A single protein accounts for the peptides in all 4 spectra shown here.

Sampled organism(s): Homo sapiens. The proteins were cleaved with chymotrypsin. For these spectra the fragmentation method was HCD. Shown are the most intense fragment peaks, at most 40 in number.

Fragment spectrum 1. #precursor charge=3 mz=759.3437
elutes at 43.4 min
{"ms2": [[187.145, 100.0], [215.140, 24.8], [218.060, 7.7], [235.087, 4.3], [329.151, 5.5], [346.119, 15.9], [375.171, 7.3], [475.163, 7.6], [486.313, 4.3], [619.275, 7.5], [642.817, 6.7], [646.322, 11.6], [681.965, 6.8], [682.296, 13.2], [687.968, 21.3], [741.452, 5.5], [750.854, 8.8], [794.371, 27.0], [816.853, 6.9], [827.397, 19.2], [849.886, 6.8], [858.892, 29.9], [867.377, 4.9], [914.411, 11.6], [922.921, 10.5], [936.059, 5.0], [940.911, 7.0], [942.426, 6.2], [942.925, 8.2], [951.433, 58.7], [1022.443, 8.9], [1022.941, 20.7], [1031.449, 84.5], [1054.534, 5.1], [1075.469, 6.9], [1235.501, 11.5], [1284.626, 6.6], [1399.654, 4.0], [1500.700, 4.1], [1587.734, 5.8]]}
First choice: TLC[+57.0215]GQESTDTERAPGKDTFY
Reliability: 0.99
Peak identities: 187.145 -> a2; 1031.449 -> y18++; 951.433 -> y17++; 858.892 -> y15++; 794.371 -> y14++; 215.140 -> b2; 687.968 -> y18+++; 1022.941 -> y18-NH3++; 827.397 -> y7; 346.119 -> int. C[+57.0215]GQ; 646.322 -> int. PGKDTF; 914.411 -> y16-NH3++; 922.921 -> y16++; 1022.443 -> y18-H2O++; 750.854 -> y13++; 942.925 -> y17-NH3++; 218.060 -> int. C[+57.0215]G; 475.163 -> int. C[+57.0215]GQE; 375.171 -> b3; 849.886 -> y15-H2O++; 642.817 -> y11++; 1284.626 -> y11; 942.426 -> y17-H2O++; 1587.734 -> y14; 329.151 -> y2; 1054.534 -> y9; 1500.700 -> y13; 1399.654 -> y12

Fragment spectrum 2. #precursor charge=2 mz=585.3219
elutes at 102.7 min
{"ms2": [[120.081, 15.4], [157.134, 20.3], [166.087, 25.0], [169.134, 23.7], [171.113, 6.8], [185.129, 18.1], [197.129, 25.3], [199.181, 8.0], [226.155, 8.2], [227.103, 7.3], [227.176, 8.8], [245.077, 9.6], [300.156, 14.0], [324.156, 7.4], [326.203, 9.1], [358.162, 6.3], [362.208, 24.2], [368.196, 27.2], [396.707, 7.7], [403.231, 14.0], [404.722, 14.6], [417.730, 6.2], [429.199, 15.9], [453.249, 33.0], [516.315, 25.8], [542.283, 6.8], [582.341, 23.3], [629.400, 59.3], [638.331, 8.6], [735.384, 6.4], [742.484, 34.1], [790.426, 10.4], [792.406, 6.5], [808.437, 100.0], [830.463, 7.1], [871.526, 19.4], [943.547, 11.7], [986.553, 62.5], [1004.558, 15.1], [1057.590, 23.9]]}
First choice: LGPKWPEPVF
Reliability: 0.99
Peak identities: 808.437 -> b7; 986.553 -> b9-H2O; 453.249 -> b8++; 197.129 -> int. PV; 166.087 -> y1; 362.208 -> y3; 169.134 -> int. PV-CO; 582.341 -> b5; 120.081 -> imm F; 1004.558 -> b9; 404.722 -> b7++; 790.426 -> b7-H2O; 638.331 -> int. PKWPE; 226.155 -> int. PK; 324.156 -> int. PEP; 227.103 -> int. PE; 171.113 -> b2; 735.384 -> int. PKWPEP

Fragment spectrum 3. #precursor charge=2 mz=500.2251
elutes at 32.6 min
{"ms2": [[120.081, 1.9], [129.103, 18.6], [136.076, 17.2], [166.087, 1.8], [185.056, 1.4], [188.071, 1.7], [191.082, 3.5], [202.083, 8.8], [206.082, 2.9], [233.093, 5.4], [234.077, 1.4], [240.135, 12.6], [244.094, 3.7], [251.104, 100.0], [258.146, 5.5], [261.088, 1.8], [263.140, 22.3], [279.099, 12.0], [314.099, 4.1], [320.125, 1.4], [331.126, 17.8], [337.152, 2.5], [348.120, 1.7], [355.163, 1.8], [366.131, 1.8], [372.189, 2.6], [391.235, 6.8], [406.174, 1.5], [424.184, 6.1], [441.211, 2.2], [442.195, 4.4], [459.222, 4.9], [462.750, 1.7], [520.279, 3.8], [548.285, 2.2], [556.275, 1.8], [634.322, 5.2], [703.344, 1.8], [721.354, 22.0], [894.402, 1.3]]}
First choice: DYSNEKPF
Reliability: 0.99
Peak identities: 251.104 -> a2; 263.140 -> y2; 721.354 -> y6; 331.126 -> int. SNE; 136.076 -> imm Y; 240.135 -> int. EK-H2O; 279.099 -> b2; 202.083 -> int. SN; 391.235 -> y3; 258.146 -> int. EK; 634.322 -> y5; 459.222 -> int. SNEK; 520.279 -> y4; 244.094 -> int. NE; 372.189 -> int. NEK; 120.081 -> imm F; 366.131 -> b3; 166.087 -> y1; 261.088 -> b2-H2O; 703.344 -> y6-H2O; 348.120 -> b3-H2O

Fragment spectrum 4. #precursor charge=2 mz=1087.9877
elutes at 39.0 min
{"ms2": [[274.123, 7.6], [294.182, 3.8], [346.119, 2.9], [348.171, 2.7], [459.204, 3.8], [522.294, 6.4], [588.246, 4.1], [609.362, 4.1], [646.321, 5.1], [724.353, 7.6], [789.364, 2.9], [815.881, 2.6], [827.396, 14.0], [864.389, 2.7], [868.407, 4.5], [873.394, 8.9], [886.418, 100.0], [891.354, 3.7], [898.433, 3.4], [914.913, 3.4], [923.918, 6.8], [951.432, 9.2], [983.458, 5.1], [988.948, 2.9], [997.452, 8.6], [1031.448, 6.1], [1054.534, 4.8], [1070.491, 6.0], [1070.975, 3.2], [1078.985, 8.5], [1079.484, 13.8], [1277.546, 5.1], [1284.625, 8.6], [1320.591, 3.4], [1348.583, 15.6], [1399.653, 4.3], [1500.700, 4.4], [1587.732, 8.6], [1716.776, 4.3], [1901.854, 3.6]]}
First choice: LC[+57.0215]GQESTDTERAPGKDTFY
Reliability: 0.99
Peak identities: 1348.583 -> b12; 827.396 -> y7; 1079.484 -> p-NH3++; 951.432 -> y17++; 873.394 -> b16++; 997.452 -> b18++; 1284.625 -> y11; 1587.732 -> y14; 1078.985 -> p-H2O++; 274.123 -> b2; 923.918 -> b17++; 1031.448 -> y18++; 1277.546 -> b11; 646.321 -> int. PGKDTF; 1054.534 -> y9; 1500.700 -> y13; 1716.776 -> y15; 1399.653 -> y12; 588.246 -> b5; 459.204 -> b4; 891.354 -> b8; 1901.854 -> y17; 1320.591 -> a12; 914.913 -> b17-H2O++; 898.433 -> y8; 346.119 -> int. C[+57.0215]GQ; 988.948 -> b18-NH3++; 864.389 -> b16-H2O++; 815.881 -> b15++

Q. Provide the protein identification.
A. Mannan-binding lectin serine protease 2 (MASP2, O00187).

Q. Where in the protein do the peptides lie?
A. LGPKWPEPVF (18-27), TLCGQESTDTERAPGKDTFY (88-107), LCGQESTDTERAPGKDTFY (89-107), DYSNEKPF (120-127).

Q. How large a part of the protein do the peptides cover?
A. Of 686 residues, they cover 38 (6%).